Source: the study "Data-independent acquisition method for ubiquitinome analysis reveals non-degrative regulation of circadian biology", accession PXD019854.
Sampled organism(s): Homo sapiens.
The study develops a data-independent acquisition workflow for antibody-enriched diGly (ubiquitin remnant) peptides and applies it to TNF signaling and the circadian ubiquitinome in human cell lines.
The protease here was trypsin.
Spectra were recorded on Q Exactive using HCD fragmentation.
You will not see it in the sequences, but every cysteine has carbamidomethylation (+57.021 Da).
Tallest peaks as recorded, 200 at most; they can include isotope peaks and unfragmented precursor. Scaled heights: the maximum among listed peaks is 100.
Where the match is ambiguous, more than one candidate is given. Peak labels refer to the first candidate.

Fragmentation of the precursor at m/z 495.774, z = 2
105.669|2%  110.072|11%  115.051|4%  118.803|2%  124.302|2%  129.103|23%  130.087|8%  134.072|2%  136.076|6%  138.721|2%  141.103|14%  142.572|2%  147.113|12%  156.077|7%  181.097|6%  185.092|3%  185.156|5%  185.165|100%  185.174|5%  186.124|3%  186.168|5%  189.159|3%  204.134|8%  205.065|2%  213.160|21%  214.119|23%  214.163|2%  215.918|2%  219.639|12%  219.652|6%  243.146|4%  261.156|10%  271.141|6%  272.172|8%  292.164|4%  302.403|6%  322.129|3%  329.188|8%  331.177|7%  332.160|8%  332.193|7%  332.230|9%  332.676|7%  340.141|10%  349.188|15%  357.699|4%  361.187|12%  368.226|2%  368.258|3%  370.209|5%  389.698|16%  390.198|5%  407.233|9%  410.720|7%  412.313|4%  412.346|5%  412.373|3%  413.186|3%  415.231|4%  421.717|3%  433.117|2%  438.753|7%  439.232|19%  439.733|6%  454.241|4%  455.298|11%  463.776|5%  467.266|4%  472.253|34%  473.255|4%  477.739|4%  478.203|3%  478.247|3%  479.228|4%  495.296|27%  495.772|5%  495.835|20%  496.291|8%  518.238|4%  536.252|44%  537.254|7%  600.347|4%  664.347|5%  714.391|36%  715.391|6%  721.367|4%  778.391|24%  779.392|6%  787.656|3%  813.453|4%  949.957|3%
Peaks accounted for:
  147.113 y1 +K
  204.134 y2 +G
  261.156 y3 +G
  332.193 y4 +A
  479.228 y5 +M[+15.9949]
  536.252 y6 +G
  778.391 y7 +K[+114.0429]
  389.698 y7^2
  439.232 y8^2 +V
  213.160 b2 +LV
  455.298 b3 +K[+114.0429]
  129.103 y1-18
  130.087 y1-17
  186.124 y2-18
  243.146 y3-18
  415.231 y5-64
  472.253 y6-64
  714.391 y7-64
  357.699 y7-64^2
  813.453 y8-64
  407.233 y8-64^2
  185.165 a2
  463.776 precursor-64^2
  495.772 precursor^2
  518.238 K[+114.0429]GM[+15.9949]A internal
  186.168 a2 13C
  214.163 b2 13C
  390.198 y7^2 13C
  439.733 y8^2 13C
  473.255 y6-64 13C
  537.254 y6 13C
  715.391 y7-64 13C
  779.392 y7 13C
Candidate: LVK[+114.0429]GM[+15.9949]AGGK
Confidence: 99%
Molecular formula: C41H75N13O13S | Theoretical neutral mass: 989.5328 Da | Bonds covered: 8 of 8 | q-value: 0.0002 | Protein: Dual E2 ubiquitin-conjugating enzyme/E3 ubiquitin-protein ligase BIRC6 (BIRC6, Q9NR09) | Location: 1208-1216 | Taxon: Homo sapiens | Precursor neutral mass: 989.533 Da